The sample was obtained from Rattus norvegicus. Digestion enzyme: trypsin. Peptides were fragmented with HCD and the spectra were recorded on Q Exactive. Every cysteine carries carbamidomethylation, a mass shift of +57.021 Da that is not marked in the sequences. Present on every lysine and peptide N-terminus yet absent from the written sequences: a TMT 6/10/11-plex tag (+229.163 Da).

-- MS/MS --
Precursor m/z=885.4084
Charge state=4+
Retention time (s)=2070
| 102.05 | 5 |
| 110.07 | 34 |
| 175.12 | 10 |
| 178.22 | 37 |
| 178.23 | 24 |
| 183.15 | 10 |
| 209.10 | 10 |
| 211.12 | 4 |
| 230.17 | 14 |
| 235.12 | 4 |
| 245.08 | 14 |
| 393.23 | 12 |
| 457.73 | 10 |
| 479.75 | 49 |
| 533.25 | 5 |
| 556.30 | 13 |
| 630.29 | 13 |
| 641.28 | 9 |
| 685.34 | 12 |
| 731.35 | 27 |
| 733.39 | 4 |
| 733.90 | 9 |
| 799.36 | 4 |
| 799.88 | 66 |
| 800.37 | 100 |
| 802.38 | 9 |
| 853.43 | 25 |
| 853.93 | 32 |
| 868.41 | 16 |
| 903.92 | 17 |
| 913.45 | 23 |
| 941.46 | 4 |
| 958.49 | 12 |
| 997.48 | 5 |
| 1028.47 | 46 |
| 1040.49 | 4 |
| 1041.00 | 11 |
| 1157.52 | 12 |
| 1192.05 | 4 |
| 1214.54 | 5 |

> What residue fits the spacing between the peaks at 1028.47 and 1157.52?
Observed difference: 129.05. Matching residue: glutamate (E). Residue mass: 129.04.

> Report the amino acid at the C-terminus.
Arginine (R).

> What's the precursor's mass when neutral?
In daltons, 3537.604, from (m/z − 1.00728) × 4.

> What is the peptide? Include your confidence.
{"YYEDLDEGSSASSVAHPLEGEDARPTPTCR": 0.99}

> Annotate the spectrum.
y14^2 = 799.88 | y8^2 = 479.75 | b6 = 1028.47 | H immonium = 110.07 | y6 = 731.35 | b5 = 913.45 | y16^2 = 903.92 | y15^2 = 868.41 | whole tag = 230.17 | int ED = 245.08 | b2 = 556.30 | y11^2 = 630.29 | b1 = 393.23 | b7 = 1157.52 | y8 = 958.49 | b3 = 685.34 | y1 = 175.12 | int AH = 209.10 | int PLEGED = 641.28 | E immonium = 102.05 | b8 = 1214.54 | y4 = 533.25 | int HP = 235.12 | y8-17 = 941.46 | y19^2 = 1040.49

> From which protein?
Nucleoporin 214 (Nup214, D4ACK1), residues 1044 to 1073.